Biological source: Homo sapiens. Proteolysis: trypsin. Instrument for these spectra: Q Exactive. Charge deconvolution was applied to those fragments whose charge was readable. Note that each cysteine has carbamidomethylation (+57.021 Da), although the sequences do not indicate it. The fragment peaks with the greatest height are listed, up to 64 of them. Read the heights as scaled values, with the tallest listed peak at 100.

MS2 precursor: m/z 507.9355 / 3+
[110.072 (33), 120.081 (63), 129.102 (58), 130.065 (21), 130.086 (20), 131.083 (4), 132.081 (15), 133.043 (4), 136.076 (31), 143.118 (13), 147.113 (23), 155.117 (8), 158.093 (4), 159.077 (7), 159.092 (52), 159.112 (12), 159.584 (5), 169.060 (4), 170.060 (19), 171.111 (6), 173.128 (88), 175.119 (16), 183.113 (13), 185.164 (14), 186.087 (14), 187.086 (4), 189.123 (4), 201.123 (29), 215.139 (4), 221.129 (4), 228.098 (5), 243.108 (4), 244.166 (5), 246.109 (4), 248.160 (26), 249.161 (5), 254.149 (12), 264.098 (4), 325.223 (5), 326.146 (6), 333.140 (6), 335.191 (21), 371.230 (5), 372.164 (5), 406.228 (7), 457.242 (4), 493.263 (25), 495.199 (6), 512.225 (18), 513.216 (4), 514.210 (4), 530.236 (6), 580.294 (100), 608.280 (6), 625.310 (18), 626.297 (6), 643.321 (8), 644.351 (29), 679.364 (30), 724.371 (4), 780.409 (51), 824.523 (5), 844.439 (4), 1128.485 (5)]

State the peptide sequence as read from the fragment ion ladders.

The precursor at m/z 507.9355 with charge 3+ has a neutral mass of 1520.785 Da.

y ladder from the C-terminus, baseline water + proton = 19.018:
y1 147.113: +128.095 = K
y2 248.160: +101.047 = T
y3 335.191: +87.031 = S
y4 406.228: +71.037 = A
y5 493.263: +87.035 = S
y6 580.294: +87.031 = S
y7 679.364: +99.070 = V
y8 780.409: +101.045 = T
The whole peptide (MH+) lies 741.38 above the last y ion, matching residues left unassigned

For the b series, read from the N-terminus and start from a proton (1.007):
b? 372.164: +371.157 = residues left unassigned
b? 530.236: +158.072 = a mass that would fit A + S, or G + T
b? 643.321: +113.085 = L/I

Across the two ladders, b 643.321 to the complement of y 780.409: 99.07 = V

From these steps alone: [gap 371.157][gap 158.072]LVTVSSASTK. L = Leu or Ile.

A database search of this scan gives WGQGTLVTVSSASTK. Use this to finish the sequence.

371.157: WGQ, 371.159 by calculation
158.072: GT, 158.069 by calculation
Calculated mass 1520.783 Da; observed 1520.785 Da.

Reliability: 99%
What each peak is:
- y6, 580.294
- internal VT-CO, 173.128
- y1-H2O, 129.102
- immonium W, 159.092
- y8, 780.409
- y7, 679.364
- internal VT, 201.123
- y2, 248.160
- y5, 493.263
- y1, 147.113
- y3, 335.191
- y1-NH3, 130.086
- b5-H2O, 512.225
- b6-H2O, 625.310
- internal GQ, 186.087
- internal VT-H2O, 183.113
- b6, 643.321
- internal GT, 159.077
- y4, 406.228
- b6-NH3, 626.297
- internal SSAS, 333.140
- b5, 530.236
- y3-NH3 2+, 159.584
- internal SSA-H2O, 228.098
- internal GTLV, 371.230
- b3, 372.164
- b7-H2O, 724.371
- internal SSA, 246.109
- internal GQG, 243.108
- internal GQ-CO, 158.093
- internal TL, 215.139
- b5-NH3, 513.216
- internal GT-CO, 131.083